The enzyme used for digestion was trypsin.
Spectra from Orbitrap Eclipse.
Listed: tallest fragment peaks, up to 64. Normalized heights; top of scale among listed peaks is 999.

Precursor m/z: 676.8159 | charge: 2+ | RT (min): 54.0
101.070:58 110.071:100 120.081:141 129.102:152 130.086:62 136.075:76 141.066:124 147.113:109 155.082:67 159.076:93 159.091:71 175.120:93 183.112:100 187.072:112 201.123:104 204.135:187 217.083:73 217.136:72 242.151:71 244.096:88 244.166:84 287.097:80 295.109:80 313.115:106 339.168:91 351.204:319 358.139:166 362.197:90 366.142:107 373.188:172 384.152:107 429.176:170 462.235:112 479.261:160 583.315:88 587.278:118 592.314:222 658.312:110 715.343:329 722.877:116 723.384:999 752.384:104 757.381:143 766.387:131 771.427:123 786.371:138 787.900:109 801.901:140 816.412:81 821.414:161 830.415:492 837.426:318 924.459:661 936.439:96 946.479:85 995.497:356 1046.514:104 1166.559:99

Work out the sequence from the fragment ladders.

Precursor: m/z 676.8159; charge: 2+; neutral mass: 1351.617 Da.

Series: y; read from: C-terminus; start: water plus a proton (19.018):
y1 147.113: +128.095 = K
y2 204.135: +57.022 = G
y3 351.204: +147.069 = F
y4 479.261: +128.057 = Q
y6 723.384: +244.123 = possibly F + P, or L/I + M
y7 837.426: +114.042 = N
y8 924.459: +87.033 = S
y9 995.497: +71.038 = A
y11 1166.559: +171.062 = possibly G + N
Beyond the last y ion, up to the whole peptide (MH+): 186.07 = possibly W, or A + D, or E + G

Here is the b series, read from the N-terminus and starting from a proton (1.007):
b? 187.072: +186.065 = possibly W, or A + D, or E + G
b? 244.096: +57.024 = G
b? 358.139: +114.043 = N
b? 429.176: +71.037 = A

What the steps support is [186.065 Da]GNASN[244.123 Da]QFGK; they leave the rest open.

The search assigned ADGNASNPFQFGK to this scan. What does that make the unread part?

AD accounts for the 186.065 gap (calc. 186.064).
PF accounts for the 244.123 gap (calc. 244.121).
Its calculated mass is 1351.616 Da, and the precursor gives 1351.617.

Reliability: almost certain, 99%
Explained peaks: y1 (147.113); y2 (204.135); y3 (351.204); y4 (479.261); y6 (723.384); y6²⁺ (362.197); y7 (837.426); y8 (924.459); y9 (995.497); y11 (1166.559); b2 (187.072); b3 (244.096); b4 (358.139); b5 (429.176); y1-H2O (129.102); y1-NH3 (130.086); y4-NH3 (462.235); a2 (159.076); DGN internal (287.097); PFQ internal (373.188); imm(Q) (101.070); imm(F) (120.081)
Likely interfering peptide: RRGEEGAVLAGSFGGSAGPYAGAGPEER [z=4] - y1 (175.120); y5 (587.278); y6 (658.312); y7 (715.343); y8 (786.371)